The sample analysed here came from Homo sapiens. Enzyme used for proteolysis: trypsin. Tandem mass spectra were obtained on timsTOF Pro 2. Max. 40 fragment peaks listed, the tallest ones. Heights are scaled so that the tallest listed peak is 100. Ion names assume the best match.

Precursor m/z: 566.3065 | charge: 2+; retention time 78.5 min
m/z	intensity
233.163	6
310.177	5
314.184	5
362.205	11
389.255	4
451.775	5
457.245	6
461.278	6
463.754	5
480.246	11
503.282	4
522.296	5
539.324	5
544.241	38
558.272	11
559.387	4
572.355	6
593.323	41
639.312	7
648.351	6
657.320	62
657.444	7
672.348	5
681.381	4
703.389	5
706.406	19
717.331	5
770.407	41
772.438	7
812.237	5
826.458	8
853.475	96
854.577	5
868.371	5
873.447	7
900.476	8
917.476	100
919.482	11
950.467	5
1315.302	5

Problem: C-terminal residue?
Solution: It is lysine (K).

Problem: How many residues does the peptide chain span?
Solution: The peptide is 9 residues long.

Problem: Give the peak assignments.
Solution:
y_2 +YK: 310.177
y_4 +SM(+15.99): 544.241
y_5 +I: 657.320
y_6 +I: 770.407
y_7 +F: 917.476
b_3 +TIF: 362.205
y_4-CH4SO: 480.246
y_5-CH4SO: 593.323
y_5-H2O: 639.312
y_6-CH4SO: 706.406
y_7-CH4SO: 853.475

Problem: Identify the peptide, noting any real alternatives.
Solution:
1. TIFIISM(+15.99)YK, secure

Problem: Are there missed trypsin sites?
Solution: No missed sites.

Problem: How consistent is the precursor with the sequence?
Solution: Calculation gives m/z 566.3096, hence an error of -5.4 ppm.

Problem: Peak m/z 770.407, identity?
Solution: What appears at m/z 770.407 is y_6, namely the last 6 residues (IISMYK), charge 1+.